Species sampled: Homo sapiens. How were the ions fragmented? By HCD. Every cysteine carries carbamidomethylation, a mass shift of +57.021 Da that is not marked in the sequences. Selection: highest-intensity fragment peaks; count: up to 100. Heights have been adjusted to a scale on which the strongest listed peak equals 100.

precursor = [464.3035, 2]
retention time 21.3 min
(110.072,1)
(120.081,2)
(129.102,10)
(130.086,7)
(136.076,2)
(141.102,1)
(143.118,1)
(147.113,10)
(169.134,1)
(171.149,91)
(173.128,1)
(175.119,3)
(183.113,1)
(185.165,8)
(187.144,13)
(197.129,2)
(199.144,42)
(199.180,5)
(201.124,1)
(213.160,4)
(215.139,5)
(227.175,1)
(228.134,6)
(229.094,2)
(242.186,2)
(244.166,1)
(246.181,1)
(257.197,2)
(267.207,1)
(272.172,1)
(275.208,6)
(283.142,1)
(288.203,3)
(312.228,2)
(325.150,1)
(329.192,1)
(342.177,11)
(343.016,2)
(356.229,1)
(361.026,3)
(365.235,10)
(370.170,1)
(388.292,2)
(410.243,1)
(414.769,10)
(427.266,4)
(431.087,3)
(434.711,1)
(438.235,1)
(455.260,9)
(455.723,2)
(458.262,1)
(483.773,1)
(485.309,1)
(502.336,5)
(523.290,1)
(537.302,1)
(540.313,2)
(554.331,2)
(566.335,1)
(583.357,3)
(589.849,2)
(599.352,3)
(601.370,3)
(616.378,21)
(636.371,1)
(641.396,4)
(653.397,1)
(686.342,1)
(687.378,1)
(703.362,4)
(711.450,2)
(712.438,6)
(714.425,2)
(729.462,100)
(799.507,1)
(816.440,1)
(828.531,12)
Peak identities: y(6) at 729.462; a(2) at 171.149; b(2) at 199.144; y(5) at 616.378; y(7) at 828.531; int(LNN) at 342.177; y(1) at 147.113; y(6)^2 at 365.235; y(1)-H2O at 129.102; y(7)^2 at 414.769; int(LNNL) at 455.260; int(VL-CO) at 185.165; y(1)-NH3 at 130.086; y(2) at 275.208; y(6)-NH3 at 712.438; int(LN) at 228.134; y(4) at 502.336; int(VL) at 213.160; y(5)-NH3 at 599.352; b(3) at 312.228; int(NN) at 229.094; y(3) at 388.292; b(5) at 540.313; int(LK) at 242.186; y(2)-H2O at 257.197; b(5)-NH3 at 523.290; b(6) at 653.397; b(6)-NH3 at 636.371; y(4)-NH3 at 485.309; int(NLK) at 356.229
What it could be:
1. VVLNNLKK [firm]
Chemical formula: C42H78N12O11
Theoretical neutral mass: 926.5913 Da
Precursor mass error: +1.2 ppm
Matched intensity: 79%
Bonds covered: 7 of 7
Protein's organism: Homo sapiens
Order not shown by the fragments: none